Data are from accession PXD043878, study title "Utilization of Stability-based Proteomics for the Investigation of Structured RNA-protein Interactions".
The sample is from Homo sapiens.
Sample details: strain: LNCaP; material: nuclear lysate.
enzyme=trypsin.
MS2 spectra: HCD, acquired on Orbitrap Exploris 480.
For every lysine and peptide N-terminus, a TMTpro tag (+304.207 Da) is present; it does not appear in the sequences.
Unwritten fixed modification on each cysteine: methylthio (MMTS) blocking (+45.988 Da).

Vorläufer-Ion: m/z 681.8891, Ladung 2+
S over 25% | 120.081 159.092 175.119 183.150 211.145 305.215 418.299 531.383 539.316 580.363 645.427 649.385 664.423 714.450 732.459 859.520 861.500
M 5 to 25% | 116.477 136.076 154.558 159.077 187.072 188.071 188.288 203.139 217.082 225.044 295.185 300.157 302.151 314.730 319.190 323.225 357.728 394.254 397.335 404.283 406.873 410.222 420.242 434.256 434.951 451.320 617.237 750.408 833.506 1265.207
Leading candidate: LLNSELADAL
Certainty: confident, 99%
PTMs: only the fixed ones
Elemental formula: C54[13C]7H104N12[15N]2O20
Monoisotopic mass: 1361.7727 Da
Backbone bonds with an ion: 6 of 9
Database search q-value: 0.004
Precursor neutral mass: 1361.764 Da
Residues the ladder does not order: L6-D8, A9-L10
Ion assignments: 203.139 = y2, 300.157 = y3-H2O, 305.215 = cleaved tag, 418.299 = b1, 531.383 = b2, 645.427 = b3, 714.450 = b4-H2O, 732.459 = b4, 833.506 = a5, 861.500 = b5